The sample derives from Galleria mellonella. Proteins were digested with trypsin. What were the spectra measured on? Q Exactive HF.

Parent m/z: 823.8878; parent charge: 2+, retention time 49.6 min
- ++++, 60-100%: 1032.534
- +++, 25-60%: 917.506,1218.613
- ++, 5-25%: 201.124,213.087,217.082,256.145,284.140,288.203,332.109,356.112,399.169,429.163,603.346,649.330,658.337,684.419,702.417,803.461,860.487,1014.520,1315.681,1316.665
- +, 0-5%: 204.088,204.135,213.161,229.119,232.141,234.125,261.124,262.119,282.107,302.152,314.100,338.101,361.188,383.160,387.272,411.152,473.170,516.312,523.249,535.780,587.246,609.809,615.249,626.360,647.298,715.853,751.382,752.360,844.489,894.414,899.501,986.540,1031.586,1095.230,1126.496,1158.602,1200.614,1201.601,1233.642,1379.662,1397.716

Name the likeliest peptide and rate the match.
TDDPWN(+0.98)GGTVSEVLR
Estimated confidence: 0.99

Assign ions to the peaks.
201.124: internal TV | 213.087: internal DP | 213.161: internal VL | 217.082: b2 | 229.119: internal EV | 256.145: internal PW-28 | 284.140: internal PW | 288.203: y2 | 314.100: b3-18 | 332.109: b3 | 387.272: y3 | 399.169: internal DPW | 411.152: b4-18 | 429.163: b4 | 516.312: y4 | 603.346: y5 | 609.809: y11^2 | 649.330: y12-18^2 | 658.337: y12^2 | 702.417: y6 | 715.853: y13^2 | 803.461: y7 | 860.487: y8 | 899.501: y9-18 | 917.506: y9 | 1014.520: y10-18 | 1032.534: y10 | 1200.614: y11-18 | 1218.613: y11

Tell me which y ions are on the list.
y2, y3, y4, y5, y6, y7, y8, y9, y10, y11, y12 and y13.

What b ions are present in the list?
b2, b3 and b4.